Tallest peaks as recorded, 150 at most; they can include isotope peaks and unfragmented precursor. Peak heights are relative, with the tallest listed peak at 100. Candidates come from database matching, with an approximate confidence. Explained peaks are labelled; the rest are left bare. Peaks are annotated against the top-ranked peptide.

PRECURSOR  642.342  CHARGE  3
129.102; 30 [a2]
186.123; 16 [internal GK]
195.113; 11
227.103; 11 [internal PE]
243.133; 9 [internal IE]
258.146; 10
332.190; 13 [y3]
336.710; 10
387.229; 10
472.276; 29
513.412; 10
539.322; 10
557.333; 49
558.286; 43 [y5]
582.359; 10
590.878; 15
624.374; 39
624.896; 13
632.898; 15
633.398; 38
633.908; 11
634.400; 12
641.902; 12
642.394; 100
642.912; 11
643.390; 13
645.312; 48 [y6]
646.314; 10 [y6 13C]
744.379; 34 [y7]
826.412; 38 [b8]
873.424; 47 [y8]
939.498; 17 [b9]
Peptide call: VGKPWGSNIIEVSPENAK
Chance of being right: 90%
PTMs: none | Monoisotopic mass: 1924.0054 Da | Share of listed intensity explained: 42% | Backbone bonds with an ion: 7 of 17 | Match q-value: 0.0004 | Neutral mass: 1924.004 Da | Residues whose order the peaks leave open: V1-N8, P14-E15, N16-K18

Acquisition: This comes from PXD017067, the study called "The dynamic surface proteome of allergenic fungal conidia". Live conidia washed in ammonium bicarbonate, shaved with trypsin for 5 min, filtered and dried; secreted proteins purified by C4 SPE and digested. Nano-RSLC C18 reversed-phase, Q Exactive Plus/HF, positive mode, Top10 DDA with HCD. Proteins were subjected to digestion with trypsin.